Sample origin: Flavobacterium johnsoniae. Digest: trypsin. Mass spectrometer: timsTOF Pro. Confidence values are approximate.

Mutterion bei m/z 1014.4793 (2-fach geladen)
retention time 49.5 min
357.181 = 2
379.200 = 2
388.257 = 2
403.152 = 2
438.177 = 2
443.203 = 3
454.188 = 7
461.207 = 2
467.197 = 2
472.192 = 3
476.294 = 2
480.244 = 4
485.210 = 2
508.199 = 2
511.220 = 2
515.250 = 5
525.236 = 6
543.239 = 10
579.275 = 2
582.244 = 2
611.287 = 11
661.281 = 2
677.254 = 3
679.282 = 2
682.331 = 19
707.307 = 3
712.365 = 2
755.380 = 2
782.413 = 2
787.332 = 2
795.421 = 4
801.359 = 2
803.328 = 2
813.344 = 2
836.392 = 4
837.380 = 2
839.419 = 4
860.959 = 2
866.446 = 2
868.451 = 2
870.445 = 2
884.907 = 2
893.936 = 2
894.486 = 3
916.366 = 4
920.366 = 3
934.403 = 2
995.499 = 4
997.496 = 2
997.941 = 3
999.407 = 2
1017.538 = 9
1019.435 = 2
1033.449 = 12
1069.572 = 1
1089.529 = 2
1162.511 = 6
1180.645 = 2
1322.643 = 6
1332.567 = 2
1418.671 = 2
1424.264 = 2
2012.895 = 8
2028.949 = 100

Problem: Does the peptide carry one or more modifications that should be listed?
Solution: The answer is no.

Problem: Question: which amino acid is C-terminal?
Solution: Lysine, written K.

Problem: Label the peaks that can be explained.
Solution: y3 +MTK (379.20); y4 +T (480.24); y5 +M (611.29); y6 +A (682.33); y7 +L (795.42); y8 +A (866.45); y9 +E (995.50); y12 +NNV (1322.64); y15^2+ +DAY (836.39); b3 +ENL (357.18); b5 +DA (543.24); b8 +YNN (934.40); b9 +V (1033.45); b10 +E (1162.51); b4-H2O (454.19); b5-H2O (525.24); b7-NH3 (803.33); b8-H2O (916.37); a5 (515.25)

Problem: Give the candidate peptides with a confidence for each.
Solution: ENLDAYNNVEALAMTMTK
Reliability: 99%